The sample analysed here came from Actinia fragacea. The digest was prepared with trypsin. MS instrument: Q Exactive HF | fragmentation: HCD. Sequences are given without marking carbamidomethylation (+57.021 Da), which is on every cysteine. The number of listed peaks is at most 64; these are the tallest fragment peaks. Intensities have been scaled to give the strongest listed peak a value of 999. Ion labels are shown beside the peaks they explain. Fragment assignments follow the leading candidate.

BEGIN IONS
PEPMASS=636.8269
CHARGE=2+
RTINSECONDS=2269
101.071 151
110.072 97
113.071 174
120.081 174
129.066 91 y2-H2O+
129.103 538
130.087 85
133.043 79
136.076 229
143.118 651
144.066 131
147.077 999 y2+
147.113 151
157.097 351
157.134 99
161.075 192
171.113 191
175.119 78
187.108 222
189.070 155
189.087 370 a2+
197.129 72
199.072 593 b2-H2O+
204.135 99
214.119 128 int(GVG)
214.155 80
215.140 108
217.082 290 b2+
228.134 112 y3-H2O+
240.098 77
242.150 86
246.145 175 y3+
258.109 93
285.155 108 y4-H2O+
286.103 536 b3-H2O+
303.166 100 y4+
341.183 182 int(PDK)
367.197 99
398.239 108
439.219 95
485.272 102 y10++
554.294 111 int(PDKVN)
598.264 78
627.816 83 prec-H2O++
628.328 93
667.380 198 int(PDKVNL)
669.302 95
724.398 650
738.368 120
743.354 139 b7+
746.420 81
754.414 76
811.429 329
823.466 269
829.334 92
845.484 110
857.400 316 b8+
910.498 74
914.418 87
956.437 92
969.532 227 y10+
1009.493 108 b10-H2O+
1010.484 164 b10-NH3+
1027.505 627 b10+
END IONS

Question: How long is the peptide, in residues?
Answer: 13 residues in total.

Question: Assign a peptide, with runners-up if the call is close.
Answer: DTSPDKVNLGVGA - 99%

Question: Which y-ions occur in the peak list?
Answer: y2, y3, y4 and y10.

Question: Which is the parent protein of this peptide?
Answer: Aspartate aminotransferase (LOC116291719, A0A6P8HQA5, Actinia tenebrosa), residues 29 to 41.

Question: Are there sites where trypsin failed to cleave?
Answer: 1, on the C-terminal side of K6.

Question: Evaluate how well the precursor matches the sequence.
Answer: Calculated m/z 636.8251 implies an error of +2.7 ppm.